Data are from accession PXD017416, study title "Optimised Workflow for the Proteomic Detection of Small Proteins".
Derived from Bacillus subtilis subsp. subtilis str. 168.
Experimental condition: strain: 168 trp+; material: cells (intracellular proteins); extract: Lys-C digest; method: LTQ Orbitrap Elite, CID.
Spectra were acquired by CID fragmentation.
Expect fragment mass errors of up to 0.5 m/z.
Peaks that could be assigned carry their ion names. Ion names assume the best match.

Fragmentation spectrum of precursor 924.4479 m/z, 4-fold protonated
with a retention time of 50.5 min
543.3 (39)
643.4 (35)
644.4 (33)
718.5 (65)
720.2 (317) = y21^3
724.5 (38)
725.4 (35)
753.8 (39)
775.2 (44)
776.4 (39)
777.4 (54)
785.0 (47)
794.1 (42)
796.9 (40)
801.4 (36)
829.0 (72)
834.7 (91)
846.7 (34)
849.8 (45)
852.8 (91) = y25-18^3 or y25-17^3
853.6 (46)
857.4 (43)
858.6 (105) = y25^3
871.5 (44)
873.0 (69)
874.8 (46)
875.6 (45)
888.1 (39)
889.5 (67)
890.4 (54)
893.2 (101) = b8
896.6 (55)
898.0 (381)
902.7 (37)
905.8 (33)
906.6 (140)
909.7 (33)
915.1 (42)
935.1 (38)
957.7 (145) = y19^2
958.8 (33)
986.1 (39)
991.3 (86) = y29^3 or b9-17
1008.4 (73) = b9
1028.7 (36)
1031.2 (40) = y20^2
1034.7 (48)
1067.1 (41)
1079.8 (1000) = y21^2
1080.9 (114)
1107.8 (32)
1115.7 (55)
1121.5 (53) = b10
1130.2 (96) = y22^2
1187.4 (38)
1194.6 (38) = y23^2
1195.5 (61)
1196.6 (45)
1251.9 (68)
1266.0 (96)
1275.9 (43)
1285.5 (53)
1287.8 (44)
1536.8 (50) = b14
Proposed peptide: FDSEDEAVDIANETPFGLSGAVHTSNLERGVAFAK at M+1
Confidence: 0.90
PTMs: none
Chemical formula: C161H245N43O57
Intensity explained: 43%
Bond coverage: 8 of 34
Species: Bacillus subtilis
Precursor neutral mass: 3693.762 Da (M+1 peak)
Residues whose order the peaks leave open: F1-V8, A11-N12, G17-K35